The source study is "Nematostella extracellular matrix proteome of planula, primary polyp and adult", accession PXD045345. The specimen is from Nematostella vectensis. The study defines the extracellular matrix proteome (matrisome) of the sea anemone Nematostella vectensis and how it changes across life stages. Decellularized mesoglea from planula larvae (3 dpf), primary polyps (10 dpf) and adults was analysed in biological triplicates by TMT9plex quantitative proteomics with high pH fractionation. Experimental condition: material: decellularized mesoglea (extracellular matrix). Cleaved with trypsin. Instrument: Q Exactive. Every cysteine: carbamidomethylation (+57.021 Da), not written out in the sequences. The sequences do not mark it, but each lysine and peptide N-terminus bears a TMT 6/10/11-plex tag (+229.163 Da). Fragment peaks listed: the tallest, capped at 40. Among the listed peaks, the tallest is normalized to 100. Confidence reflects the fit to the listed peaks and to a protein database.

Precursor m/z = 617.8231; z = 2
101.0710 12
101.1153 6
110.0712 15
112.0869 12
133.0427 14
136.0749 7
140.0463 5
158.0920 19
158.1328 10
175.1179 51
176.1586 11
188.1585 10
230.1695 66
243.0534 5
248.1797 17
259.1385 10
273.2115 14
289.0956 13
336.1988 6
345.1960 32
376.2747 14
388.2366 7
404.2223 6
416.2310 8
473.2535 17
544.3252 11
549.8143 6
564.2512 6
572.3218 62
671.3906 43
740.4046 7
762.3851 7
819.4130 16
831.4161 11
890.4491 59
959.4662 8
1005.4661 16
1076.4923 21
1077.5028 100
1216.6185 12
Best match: DAGVVCQTR (confidence 99%)
Modifications: only the fixed ones; Calculated mass: 1233.6339 Da; Share of listed intensity explained: 63%; Bonds covered: 8 of 8; Neutral mass: 1233.632 Da; Order taken from the database: none
Peak assignments:
mz,ion
230.17,whole tag
572.32,b4
890.45,y8
175.12,y1
671.39,b5
345.20,b1
158.09,y1-NH3
473.25,b3
819.41,y7
133.04,Imm-C(cam)
289.10,internal CQ
112.09,Imm-R-NH3
101.07,Imm-Q
831.42,b6
544.33,a4
259.14,y2-NH3
416.23,b2
959.47,b7
762.39,y6
388.24,a2
564.25,y4
404.22,y3